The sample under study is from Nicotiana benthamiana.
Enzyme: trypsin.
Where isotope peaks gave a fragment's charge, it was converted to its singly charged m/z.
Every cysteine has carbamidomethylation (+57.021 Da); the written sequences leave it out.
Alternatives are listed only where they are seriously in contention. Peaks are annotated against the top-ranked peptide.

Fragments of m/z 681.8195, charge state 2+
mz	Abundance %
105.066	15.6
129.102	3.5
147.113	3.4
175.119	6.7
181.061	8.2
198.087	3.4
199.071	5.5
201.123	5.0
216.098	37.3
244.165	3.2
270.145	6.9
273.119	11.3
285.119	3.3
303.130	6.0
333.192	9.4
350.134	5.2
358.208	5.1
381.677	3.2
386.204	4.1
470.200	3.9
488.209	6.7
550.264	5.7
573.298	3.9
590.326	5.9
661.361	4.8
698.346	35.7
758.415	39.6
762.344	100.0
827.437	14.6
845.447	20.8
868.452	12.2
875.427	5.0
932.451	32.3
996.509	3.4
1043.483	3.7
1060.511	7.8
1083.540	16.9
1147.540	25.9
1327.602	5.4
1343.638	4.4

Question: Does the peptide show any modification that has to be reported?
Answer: Yes. What should be reported: oxidation on M9.

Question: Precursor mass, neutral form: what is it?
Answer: The value is 1361.624 Da, the product of (m/z − 1.00728) and 2.

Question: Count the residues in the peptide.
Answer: Residue count: 12.

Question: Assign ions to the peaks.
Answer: y1 +R = 175.12; y4 +M[Oxidation]EV = 550.26; y6 +PD = 762.34; y6++ = 381.68; y7 +I = 875.43; y8 +G = 932.45; y9 +Q = 1060.51; y10 +S = 1147.54; b2 +SQ = 216.10; b3 +S = 303.13; b5 +QG = 488.21; b7 +IP = 698.35; y3-NH3 = 386.20; y8-CH4SO = 868.45; y9-CH4SO = 996.51; y9-NH3 = 1043.48; y10-CH4SO = 1083.54; b2-H2O = 198.09; b2-NH3 = 199.07; b3-H2O = 285.12; b5-H2O = 470.20; int(SQG) = 273.12

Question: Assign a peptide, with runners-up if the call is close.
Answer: SQSQGIPDM[Oxidation]EVR
Chance of being right: 99%

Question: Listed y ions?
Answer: y1, y4, y6, y7, y8, y9 and y10.

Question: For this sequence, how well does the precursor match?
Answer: Expected m/z 681.8195; deviation -0.1 ppm.

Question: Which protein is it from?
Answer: Uncharacterized protein LOC107816232 (LOC107816232, A0AC58TR32, Nicotiana tabacum), residues 729 to 740.